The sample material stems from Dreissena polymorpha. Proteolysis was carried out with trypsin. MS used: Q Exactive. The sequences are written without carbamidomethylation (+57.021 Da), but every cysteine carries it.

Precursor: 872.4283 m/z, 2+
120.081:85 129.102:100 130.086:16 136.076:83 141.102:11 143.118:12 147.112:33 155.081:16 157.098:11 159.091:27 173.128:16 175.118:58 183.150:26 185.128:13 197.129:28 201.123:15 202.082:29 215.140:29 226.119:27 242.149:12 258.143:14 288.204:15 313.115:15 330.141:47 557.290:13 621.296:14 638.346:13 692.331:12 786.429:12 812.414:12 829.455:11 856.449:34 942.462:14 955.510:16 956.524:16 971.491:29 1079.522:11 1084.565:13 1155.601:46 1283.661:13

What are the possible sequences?
SNQMQALDAFNYTIK (0.90)

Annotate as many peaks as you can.
y1 = 147.11, y5 = 638.35, y7 = 856.45, y9 = 1084.57, y10 = 1155.60, y11 = 1283.66, b2 = 202.08, b3 = 330.14, y1-18 = 129.10, y1-17 = 130.09, b3-17 = 313.12, AL internal = 185.13, TI-18 internal = 197.13, TI internal = 215.14, Imm-F = 120.08, Imm-Y = 136.08

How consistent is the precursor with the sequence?
By calculation the m/z is 872.4222, which means an error of +7.0 ppm.